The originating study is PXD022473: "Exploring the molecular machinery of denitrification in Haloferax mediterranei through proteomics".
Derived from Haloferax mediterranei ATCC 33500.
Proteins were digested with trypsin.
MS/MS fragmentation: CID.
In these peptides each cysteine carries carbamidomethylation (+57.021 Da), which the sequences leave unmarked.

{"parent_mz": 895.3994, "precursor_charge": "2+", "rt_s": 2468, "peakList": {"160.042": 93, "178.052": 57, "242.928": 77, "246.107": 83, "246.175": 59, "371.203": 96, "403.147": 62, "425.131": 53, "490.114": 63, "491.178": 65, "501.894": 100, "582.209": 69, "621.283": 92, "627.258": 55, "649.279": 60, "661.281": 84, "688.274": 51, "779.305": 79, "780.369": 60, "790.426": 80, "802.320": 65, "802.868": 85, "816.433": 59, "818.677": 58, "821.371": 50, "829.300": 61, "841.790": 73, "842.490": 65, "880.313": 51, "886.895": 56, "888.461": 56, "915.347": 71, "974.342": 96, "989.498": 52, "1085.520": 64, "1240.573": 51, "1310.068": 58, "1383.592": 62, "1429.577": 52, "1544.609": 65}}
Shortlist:
1) DDATFHN[+0.9840]GDPVTASDVK (60%)
2) another sequence or form (40%)
Annotation: y2 = 246.18; b4 = 403.15; b12-H2O^2 = 627.26; y15^2 = 780.37; y8 = 816.43; prec-NH3^2 = 886.90; b9 = 974.34; y11-H2O = 1085.52; y12 = 1240.57; b14 = 1429.58; b15 = 1544.61